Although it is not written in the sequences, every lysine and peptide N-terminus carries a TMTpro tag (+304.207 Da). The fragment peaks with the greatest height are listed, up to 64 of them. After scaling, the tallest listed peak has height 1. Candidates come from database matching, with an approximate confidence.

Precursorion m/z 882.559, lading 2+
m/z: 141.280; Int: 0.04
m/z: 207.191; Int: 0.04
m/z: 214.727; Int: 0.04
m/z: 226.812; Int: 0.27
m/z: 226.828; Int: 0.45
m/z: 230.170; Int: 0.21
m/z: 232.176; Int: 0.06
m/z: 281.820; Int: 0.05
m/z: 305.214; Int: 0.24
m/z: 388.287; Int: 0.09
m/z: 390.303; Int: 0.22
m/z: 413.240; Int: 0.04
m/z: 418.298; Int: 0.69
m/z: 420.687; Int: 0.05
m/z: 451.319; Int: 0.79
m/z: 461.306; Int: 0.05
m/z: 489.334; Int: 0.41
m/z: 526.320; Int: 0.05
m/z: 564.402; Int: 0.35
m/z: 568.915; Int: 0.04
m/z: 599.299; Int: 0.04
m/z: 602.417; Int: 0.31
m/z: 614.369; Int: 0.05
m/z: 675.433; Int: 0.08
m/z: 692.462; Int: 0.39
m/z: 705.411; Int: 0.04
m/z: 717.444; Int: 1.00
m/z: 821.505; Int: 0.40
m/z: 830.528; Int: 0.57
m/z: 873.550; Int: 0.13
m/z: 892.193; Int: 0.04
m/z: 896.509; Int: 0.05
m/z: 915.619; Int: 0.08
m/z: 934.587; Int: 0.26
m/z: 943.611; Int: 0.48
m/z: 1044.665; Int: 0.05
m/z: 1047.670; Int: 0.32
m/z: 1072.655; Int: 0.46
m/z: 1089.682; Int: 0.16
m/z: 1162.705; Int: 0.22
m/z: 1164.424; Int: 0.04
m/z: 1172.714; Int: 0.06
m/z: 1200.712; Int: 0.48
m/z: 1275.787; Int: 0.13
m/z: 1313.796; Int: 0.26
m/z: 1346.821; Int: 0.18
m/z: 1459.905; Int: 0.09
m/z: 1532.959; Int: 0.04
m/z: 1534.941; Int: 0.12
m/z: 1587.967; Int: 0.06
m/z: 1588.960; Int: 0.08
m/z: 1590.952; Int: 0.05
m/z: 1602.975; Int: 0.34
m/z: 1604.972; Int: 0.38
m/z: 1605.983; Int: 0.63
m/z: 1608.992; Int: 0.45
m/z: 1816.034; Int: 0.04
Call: LALDLLEQIK
Estimated confidence: 99%
PTMs: only the fixed ones; Formula: C69[13C]14H144N14[15N]4O22; Backbone bonds with an ion: 9 of 9; Order taken from the database: none
Explained peaks: 305.214 cleaved tag, 390.303 a1, 413.240 internal ALDL, 418.298 b1, 451.319 y1, 489.334 b2, 564.402 y2, 602.417 b3, 675.433 y3-NH3, 692.462 y3, 717.444 b4, 821.505 y4, 830.528 b5, 873.550 precursor-H2O^2, 915.619 a6, 934.587 y5, 943.611 b6, 1044.665 a7, 1047.670 y6, 1072.655 b7, 1162.705 y7, 1172.714 a8, 1200.712 b8, 1275.787 y8, 1313.796 b9, 1346.821 y9

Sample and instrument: Enzyme: trypsin. These spectra were measured on Orbitrap Fusion Lumos.